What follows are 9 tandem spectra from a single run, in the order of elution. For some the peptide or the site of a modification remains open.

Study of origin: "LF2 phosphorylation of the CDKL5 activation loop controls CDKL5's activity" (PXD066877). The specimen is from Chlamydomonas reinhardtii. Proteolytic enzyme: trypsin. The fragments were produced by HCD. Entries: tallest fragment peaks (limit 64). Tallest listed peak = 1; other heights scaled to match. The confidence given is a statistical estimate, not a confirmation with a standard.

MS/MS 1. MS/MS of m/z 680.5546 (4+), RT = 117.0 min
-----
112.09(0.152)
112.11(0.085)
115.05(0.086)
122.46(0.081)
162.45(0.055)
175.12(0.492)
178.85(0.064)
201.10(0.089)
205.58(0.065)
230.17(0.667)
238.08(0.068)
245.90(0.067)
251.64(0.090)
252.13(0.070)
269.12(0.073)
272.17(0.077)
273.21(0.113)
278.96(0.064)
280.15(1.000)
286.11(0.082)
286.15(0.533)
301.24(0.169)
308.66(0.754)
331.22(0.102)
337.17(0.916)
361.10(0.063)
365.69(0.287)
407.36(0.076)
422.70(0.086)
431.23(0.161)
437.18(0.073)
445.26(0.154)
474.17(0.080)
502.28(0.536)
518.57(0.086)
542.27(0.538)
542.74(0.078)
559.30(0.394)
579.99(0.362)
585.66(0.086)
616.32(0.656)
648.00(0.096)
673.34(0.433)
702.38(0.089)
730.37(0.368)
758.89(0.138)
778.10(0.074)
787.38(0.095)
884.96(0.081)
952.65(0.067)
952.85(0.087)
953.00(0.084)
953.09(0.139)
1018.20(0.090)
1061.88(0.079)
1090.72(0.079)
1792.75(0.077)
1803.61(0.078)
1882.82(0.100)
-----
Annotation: 230.17 [tag ion] | 616.32 [b6] | 502.28 [b4] | 175.12 [y1] | 673.34 [b7] | 559.30 [b5] | 730.37 [b8] | 445.26 [b3] | 112.09 [Imm-R-NH3] | 787.38 [b9]
Candidate sequences:
1) [TMT6plex]-SAGGGGGGGGM[Oxidation]GIGMGTSGS[Phospho]GFGPVAPTR [0.25]
2) [TMT6plex]-SAGGGGGGGGM[Oxidation]GIGMGTS[Phospho]GSGFGPVAPTR [0.20]
3) [TMT6plex]-SAGGGGGGGGM[Oxidation]GIGMGT[Phospho]SGSGFGPVAPTR [0.15]
4) [TMT6plex]-SAGGGGGGGGM[Oxidation]GIGMGTSGSGFGPVAPT[Phospho]R [0.15]
5) something else [0.25]
Observed mass: 2718.189 Da

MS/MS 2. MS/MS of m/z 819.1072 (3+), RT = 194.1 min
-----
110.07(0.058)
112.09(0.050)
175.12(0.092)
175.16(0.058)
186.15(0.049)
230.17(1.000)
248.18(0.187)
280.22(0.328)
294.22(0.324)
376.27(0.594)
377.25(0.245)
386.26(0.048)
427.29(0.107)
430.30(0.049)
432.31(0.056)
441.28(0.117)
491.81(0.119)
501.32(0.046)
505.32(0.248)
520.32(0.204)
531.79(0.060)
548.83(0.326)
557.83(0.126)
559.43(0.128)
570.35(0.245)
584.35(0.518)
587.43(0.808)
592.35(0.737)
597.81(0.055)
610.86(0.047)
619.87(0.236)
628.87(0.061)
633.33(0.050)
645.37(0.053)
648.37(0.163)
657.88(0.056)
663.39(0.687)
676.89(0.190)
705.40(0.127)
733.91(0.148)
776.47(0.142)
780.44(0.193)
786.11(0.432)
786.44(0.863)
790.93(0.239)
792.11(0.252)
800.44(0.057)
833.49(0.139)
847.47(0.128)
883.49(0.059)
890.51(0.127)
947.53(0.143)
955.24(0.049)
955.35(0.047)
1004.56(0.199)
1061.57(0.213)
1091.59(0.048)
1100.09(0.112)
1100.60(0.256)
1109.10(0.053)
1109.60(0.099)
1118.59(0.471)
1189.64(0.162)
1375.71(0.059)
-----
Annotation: 230.17 [tag ion] | 786.44 [parent-H3PO4+++ isotope] | 587.43 [b1] | 592.35 [y3] | 663.39 [y4] | 376.27 [y1] | 584.35 [b8-H3PO4++] | 1118.59 [y11] | 786.11 [parent-H3PO4+++] | 548.83 [b7-H3PO4++] | 294.22 [b1++] | 1100.60 [y11-H2O] | 505.32 [y2] | 377.25 [b3-H3PO4++] | 790.93 [b15-H3PO4++] | 619.87 [b9-H3PO4++] | 1061.57 [y10] | 520.32 [b6-H3PO4++] | 1004.56 [y9] | 676.89 [b11-H3PO4++] | 648.37 [b10-H3PO4++] | 1189.64 [y12] | 733.91 [b13-H3PO4++] | 947.53 [y8] | 776.47 [y5] | 833.49 [y6] | 847.47 [b16-H3PO4++] | 559.43 [a1] | 705.40 [b12-H3PO4++] | 890.51 [y7] | 491.81 [b5-H3PO4++] | 441.28 [b4-H3PO4++] | 531.79 [b5-H2O++] | 1375.71 [b10-H2O] | 597.81 [b7++] | 645.37 [y4-H2O] | 633.33 [b8++]
Candidate sequences:
1) [TMT6plex]-K[TMT6plex]PS[Phospho]QTGGAAGGGGGGLASEK[TMT6plex] picked at isotope +1 [0.95]
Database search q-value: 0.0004
Observed mass: 2454.300 Da (M+1 peak)
Order not shown by the fragments: P2-G7

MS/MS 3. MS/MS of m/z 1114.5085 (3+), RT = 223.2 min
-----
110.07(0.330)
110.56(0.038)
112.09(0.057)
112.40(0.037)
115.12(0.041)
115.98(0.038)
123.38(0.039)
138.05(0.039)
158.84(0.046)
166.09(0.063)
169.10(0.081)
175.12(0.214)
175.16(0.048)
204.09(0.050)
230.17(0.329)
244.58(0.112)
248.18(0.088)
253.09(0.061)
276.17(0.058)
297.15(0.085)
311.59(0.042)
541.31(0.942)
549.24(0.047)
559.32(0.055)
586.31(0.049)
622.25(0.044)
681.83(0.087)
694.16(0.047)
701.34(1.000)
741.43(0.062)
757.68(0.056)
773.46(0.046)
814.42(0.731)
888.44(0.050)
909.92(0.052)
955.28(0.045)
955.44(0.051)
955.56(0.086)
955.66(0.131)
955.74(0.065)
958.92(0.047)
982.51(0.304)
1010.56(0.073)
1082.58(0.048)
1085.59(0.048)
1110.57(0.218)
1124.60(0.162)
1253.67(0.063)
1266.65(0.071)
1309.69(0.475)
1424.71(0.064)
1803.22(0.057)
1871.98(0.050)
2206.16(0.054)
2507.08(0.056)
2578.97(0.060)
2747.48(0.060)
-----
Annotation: 701.34 [b5] | 541.31 [y5-H2O] | 814.42 [b6] | 1309.69 [y15-H3PO4] | 110.07 [Imm-H] | 230.17 [tag ion] | 982.51 [b8] | 1110.57 [b9] | 175.12 [y1] | 1124.60 [y12-H3PO4] | 681.83 [b11++] | 297.15 [internal PAQ] | 169.10 [internal PA] | 1010.56 [y10-H3PO4] | 1424.71 [y16-H3PO4] | 741.43 [y7-H2O] | 253.09 [internal HD] | 276.17 [y2] | 112.09 [Imm-R-NH3] | 559.32 [y5] | 909.92 [b15++] | 586.31 [b4] | 1082.58 [a9] | 549.24 [internal PAQHD] | 958.92 [b16-NH3++]
Candidate sequences:
1) [TMT6plex]-AGNNDLPAQHDNNNNN[Deamidated]GGAGGPAT[Phospho]SLPSVTR picked at isotope +1 [0.85]
2) something else [0.15]
Observed mass: 3340.504 Da (M+1 peak)
Order not shown by the fragments: A1-N4, P7-A8, H10-D11, N16-L26, P27-V29

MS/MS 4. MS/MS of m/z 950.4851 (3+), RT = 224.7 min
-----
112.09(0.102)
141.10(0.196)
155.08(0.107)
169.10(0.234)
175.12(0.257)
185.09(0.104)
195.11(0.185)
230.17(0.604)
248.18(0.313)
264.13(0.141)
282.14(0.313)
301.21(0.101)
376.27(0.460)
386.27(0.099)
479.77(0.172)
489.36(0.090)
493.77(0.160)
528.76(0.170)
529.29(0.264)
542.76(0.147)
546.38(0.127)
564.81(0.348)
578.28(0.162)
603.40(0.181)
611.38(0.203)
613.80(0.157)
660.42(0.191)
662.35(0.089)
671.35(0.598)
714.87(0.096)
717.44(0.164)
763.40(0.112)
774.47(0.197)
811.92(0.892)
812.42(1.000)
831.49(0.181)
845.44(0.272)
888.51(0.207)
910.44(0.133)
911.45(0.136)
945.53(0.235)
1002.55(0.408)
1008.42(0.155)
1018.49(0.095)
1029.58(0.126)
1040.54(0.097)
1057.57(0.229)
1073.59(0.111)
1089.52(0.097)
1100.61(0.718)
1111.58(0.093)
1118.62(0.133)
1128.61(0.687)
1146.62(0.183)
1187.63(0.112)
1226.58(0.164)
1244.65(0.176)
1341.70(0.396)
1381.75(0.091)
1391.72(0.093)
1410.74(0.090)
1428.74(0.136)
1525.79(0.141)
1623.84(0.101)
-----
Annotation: 812.42 [y19++ isotope] | 811.92 [y19++] | 1128.61 [b10-H3PO4] | 230.17 [tag ion] | 671.35 [y16++] | 376.27 [y1] | 1002.55 [y11] | 1341.70 [y16] | 564.81 [b10-H3PO4++] | 282.14 [internal PPS] | 529.29 [b9-H3PO4++] | 945.53 [y10] | 169.10 [internal AP] | 1057.57 [b9-H3PO4] | 888.51 [y9] | 611.38 [b4-H3PO4] | 774.47 [y7] | 141.10 [internal AP-CO] | 660.42 [y5] | 195.11 [internal PP] | 831.49 [y8] | 603.40 [y4] | 1244.65 [y15] | 1226.58 [b10] | 717.44 [y6] | 578.28 [b9++] | 493.77 [b8-H3PO4++] | 613.80 [b10++] | 542.76 [b8++] | 1525.79 [y18] | 264.13 [internal PPS-H2O] | 1428.74 [y17] | 546.38 [y3] | 1187.63 [y14] | 763.40 [y18++] | 1073.59 [y12] | 155.08 [internal PG] | 185.09 [internal PS] | 112.09 [Imm-R-NH3] | 386.27 [b1] | 714.87 [y17++] | 489.36 [y2]
Candidate sequences:
1) [TMT6plex]-RVGS[Phospho]GGNFAAPPSPGGGAGGGGGGGGGLK[TMT6plex] picked at isotope +1 [0.99]
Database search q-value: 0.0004
Observed mass: 2848.433 Da (M+1 peak)
Order not shown by the fragments: V2-F8

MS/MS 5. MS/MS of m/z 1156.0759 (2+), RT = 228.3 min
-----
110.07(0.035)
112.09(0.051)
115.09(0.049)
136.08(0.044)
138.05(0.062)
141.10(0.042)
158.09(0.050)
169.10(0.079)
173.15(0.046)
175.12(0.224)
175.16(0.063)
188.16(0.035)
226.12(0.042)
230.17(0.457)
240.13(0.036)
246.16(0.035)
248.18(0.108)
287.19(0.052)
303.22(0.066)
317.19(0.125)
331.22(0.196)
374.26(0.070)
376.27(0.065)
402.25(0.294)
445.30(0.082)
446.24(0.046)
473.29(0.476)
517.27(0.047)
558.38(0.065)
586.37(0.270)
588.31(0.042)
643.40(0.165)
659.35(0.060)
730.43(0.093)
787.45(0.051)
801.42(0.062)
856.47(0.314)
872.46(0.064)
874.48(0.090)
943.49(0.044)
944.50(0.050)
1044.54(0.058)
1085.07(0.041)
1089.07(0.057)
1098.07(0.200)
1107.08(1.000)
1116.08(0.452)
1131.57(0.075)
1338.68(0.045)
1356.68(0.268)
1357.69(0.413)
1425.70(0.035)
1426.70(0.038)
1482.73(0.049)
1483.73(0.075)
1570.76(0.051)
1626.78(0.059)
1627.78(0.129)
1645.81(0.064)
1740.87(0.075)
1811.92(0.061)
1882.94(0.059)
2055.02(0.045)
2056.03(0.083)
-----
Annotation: 473.29 [b3] | 230.17 [tag ion] | 1357.69 [y15 isotope] | 856.47 [b8-H3PO4] | 402.25 [b2] | 586.37 [b4] | 1356.68 [y15] | 175.12 [y1] | 331.22 [b1] | 643.40 [b5] | 1627.78 [y19-H3PO4 isotope] | 317.19 [y3] | 730.43 [b6] | 445.30 [a3] | 1483.73 [y17-H3PO4 isotope] | 1131.57 [y13] | 374.26 [a2] | 303.22 [a1] | 558.38 [a4] | 872.46 [y10] | 801.42 [y9] | 659.35 [y7] | 1626.78 [y19-H3PO4] | 1044.54 [y12] | 112.09 [Imm-R-NH3] | 787.45 [b7] | 158.09 [y1-NH3] | 944.50 [y11 isotope] | 1482.73 [y17-H3PO4] | 517.27 [y5] | 446.24 [y4] | 1338.68 [y15-H2O] | 943.49 [y11] | 226.12 [internal PQ] | 588.31 [y6] | 1426.70 [y16-H3PO4 isotope] | 1425.70 [y16-H3PO4] | 246.16 [y2]
Candidate sequences:
1) [TMT6plex]-TAALGSGS[Phospho]PQSTAAAAAAAEAAR picked at isotope +1 [0.98]
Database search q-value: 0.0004
Observed mass: 2310.137 Da (M+1 peak)
Order not shown by the fragments: P9-Q10

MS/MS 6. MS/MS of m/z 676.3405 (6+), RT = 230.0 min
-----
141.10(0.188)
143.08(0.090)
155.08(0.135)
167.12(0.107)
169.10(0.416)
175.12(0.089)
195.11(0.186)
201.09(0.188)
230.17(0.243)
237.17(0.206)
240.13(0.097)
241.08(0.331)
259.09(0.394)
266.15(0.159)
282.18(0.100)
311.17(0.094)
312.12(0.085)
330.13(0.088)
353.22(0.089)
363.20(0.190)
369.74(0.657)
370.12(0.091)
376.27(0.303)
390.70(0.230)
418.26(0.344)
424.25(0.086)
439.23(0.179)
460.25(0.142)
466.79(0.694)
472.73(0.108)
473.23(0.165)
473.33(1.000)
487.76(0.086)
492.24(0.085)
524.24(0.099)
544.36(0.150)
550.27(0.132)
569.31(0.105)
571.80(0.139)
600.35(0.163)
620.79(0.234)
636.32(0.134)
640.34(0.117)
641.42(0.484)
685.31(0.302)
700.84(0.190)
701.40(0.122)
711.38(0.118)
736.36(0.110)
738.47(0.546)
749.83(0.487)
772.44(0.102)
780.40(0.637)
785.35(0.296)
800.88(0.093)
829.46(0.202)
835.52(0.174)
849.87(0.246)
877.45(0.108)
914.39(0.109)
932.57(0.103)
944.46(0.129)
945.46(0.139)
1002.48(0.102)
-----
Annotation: 473.33 [y2] | 466.79 [y7++] | 369.74 [y5++] | 780.40 [b6-H3PO4] | 738.47 [y5] | 749.83 [b12++] | 641.42 [y4] | 169.10 [internal PA] | 259.09 [internal EE] | 418.26 [y6++] | 241.08 [internal EE-H2O] | 376.27 [y1] | 685.31 [b11++] | 785.35 [b13++] | 849.87 [b14++] | 230.17 [tag ion] | 620.79 [b10++] | 390.70 [b6-H3PO4++] | 237.17 [y2++] | 363.20 [internal PPPA] | 700.84 [b12-H3PO4++] | 201.09 [internal AE] | 141.10 [internal PA-CO] | 195.11 [internal PP] | 439.23 [b7-H3PO4++] | 835.52 [y6] | 266.15 [internal PPA] | 544.36 [y3] | 460.25 [internal PAPPP] | 571.80 [b10-H3PO4++] | 636.32 [b11-H3PO4++] | 711.38 [b5] | 640.34 [b4] | 736.36 [b13-H3PO4++] | 914.39 [b15++] | 877.45 [b7-H3PO4] | 167.12 [internal PP-CO] | 569.31 [b3] | 932.57 [y7] | 282.18 [internal PAI] | 524.24 [internal PPAEE] | 240.13 [internal AAP] | 311.17 [internal AAPA] | 800.88 [b14-H3PO4++] | 143.08 [internal AA] | 353.22 [internal PAIA] | 330.13 [internal AEE] | 487.76 [b8-H3PO4++] | 424.25 [internal PAIAA] | 492.24 [internal PPPAE] | 312.12 [internal AEE-H2O]
Candidate sequences:
1) [TMT6plex]-AMHAAS[Phospho]PPPAEEAEEEEAAAAASPAIAAPAPPPPAPK[TMT6plex] picked at isotope +2 [0.99]
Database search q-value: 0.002
Observed mass: 4051.999 Da (M+2 peak)
Order not shown by the fragments: A1-H3, S6-A10, E16-A30

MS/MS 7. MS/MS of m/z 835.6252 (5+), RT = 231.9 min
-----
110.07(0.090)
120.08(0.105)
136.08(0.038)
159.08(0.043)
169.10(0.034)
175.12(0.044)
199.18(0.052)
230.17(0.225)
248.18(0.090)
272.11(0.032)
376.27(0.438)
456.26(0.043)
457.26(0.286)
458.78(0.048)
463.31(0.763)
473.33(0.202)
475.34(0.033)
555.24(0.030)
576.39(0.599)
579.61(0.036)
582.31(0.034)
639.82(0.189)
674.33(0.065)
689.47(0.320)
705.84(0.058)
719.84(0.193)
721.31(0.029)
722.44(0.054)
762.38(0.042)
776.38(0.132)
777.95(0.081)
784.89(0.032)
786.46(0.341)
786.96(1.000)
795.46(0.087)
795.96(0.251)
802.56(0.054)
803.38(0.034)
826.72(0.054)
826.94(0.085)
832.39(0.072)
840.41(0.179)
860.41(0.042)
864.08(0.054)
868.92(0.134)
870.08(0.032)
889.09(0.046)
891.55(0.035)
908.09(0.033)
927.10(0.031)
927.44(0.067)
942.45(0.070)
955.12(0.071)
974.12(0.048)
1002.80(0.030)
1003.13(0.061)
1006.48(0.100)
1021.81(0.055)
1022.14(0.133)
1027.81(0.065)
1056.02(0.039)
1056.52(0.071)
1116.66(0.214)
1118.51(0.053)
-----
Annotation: 463.31 [y2] | 576.39 [y3] | 376.27 [y1] | 689.47 [y4] | 230.17 [tag ion] | 719.84 [b8++] | 639.82 [b7++] | 840.41 [b10++] | 868.92 [b11++] | 776.38 [b9++] | 120.08 [Imm-F] | 1006.48 [b13++] | 110.07 [Imm-H] | 832.39 [b17+++] | 1056.52 [b14++ isotope] | 942.45 [b12++] | 927.44 [b21+++ isotope] | 1027.81 [b25+++] | 802.56 [y5] | 458.78 [b4++] | 889.09 [b19+++] | 159.08 [internal GT] | 860.41 [b11-NH3++] | 1056.02 [b14++] | 803.38 [b16+++] | 582.31 [b6++] | 908.09 [b20+++] | 870.08 [b18+++] | 927.10 [b21+++]
Candidate sequences:
1) [TMT6plex]-K[TMT6plex]EAESC[Carbamidomethyl]DC[Carbamidomethyl]LQGFQVC[Carbamidomethyl]HSLGGGTGSGMGTLLISK[TMT6plex] picked at isotope +2 [0.99]
Observed mass: 4173.090 Da (M+2 peak)
Order not shown by the fragments: K1-E4, S5-C6, C15-H16, T22-G25, M26-T28

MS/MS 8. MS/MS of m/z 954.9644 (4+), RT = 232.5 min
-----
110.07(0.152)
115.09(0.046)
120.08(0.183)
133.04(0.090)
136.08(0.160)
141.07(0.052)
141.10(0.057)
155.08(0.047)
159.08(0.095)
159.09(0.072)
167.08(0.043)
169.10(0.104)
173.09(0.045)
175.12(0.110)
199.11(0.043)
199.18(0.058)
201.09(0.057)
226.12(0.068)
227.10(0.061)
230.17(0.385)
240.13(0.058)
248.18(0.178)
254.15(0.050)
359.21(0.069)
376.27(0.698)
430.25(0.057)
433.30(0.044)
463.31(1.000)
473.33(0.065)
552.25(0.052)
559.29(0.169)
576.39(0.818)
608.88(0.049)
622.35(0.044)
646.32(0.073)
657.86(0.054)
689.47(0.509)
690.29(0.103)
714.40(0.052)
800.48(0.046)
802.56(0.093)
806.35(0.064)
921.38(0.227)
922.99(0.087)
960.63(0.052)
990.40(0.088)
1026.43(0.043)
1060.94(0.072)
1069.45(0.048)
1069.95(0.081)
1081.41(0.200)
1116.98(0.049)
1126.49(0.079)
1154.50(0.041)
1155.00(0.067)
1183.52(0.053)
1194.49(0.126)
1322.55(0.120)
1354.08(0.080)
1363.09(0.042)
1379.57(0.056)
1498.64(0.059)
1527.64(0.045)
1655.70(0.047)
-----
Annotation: 463.31 [y2] | 576.39 [y3] | 376.27 [y1] | 689.47 [y4] | 230.17 [tag ion] | 921.38 [b6] | 1081.41 [b7] | 120.08 [Imm-F] | 559.29 [b3] | 110.07 [Imm-H] | 1194.49 [b8] | 1322.55 [b9] | 159.08 [internal GT] | 802.56 [y5] | 133.04 [Imm-C(cam)] | 1069.95 [b16++ isotope] | 1354.08 [b24-NH3++] | 646.32 [b4] | 1060.94 [b16-NH3++] | 359.21 [b1] | 1155.00 [b18++ isotope] | 806.35 [b5] | 430.25 [b2] | 201.09 [internal AE] | 1379.57 [b10] | 960.63 [y7] | 141.07 [internal GT-H2O] | 1116.98 [b17-H2O++] | 1069.45 [b16++] | 173.09 [internal AE-CO] | 1154.50 [b18++]
Candidate sequences:
1) [TMT6plex]-EAESC[Carbamidomethyl]DC[Carbamidomethyl]LQGFQVC[Carbamidomethyl]HSLGGGTGSGMGTLLISK[TMT6plex] picked at isotope +2 [0.95]
Observed mass: 3815.828 Da (M+2 peak)
Order not shown by the fragments: F11-S16, L17-G18, G19-M25, G26-T27

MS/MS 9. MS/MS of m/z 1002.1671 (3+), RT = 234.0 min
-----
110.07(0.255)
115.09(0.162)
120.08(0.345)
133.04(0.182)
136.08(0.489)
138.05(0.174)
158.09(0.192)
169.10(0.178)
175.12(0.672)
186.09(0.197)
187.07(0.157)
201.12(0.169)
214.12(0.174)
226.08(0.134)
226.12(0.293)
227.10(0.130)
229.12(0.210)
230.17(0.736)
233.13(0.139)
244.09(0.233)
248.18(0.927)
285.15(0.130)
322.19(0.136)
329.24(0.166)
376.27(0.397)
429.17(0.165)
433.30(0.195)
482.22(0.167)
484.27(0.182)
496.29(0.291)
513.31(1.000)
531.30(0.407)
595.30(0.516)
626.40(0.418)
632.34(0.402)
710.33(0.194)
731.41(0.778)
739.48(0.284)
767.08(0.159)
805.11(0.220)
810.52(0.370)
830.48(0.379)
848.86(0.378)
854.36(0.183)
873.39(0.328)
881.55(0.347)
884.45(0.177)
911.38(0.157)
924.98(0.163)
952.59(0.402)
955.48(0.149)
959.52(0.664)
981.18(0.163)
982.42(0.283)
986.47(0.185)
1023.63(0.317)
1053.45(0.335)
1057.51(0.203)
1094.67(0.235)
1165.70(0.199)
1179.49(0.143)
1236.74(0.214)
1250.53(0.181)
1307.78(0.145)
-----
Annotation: 513.31 [y4] | 230.17 [tag ion] | 175.12 [y1] | 626.40 [y5] | 952.59 [y9] | 810.52 [y7] | 881.55 [y8] | 1053.45 [b10] | 1023.63 [y10] | 496.29 [y4-NH3] | 739.48 [y6] | 982.42 [b9] | 1094.67 [y11] | 244.09 [internal AN[Deamidated]G] | 1236.74 [y13] | 1165.70 [y12] | 186.09 [internal GGA] | 158.09 [y1-NH3] | 854.36 [b7] | 484.27 [b3-H3PO4] | 1250.53 [b13-H2O] | 884.45 [b9-H3PO4] | 214.12 [internal AAA] | 911.38 [b8] | 955.48 [b10-H3PO4] | 1307.78 [y14] | 1179.49 [b12-H2O] | 285.15 [internal AAAA]
Candidate sequences:
1) [TMT6plex]-NS[Phospho]ASGGAGAAGSAN[Deamidated]GANAAAAAAAAALLPQLR picked at isotope +1 [0.80]
2) [TMT6plex]-NS[Phospho]ASGGAGAAGSANGAN[Deamidated]AAAAAAAAALLPQLR picked at isotope +1 [0.10]
Observed mass: 3003.479 Da (M+1 peak)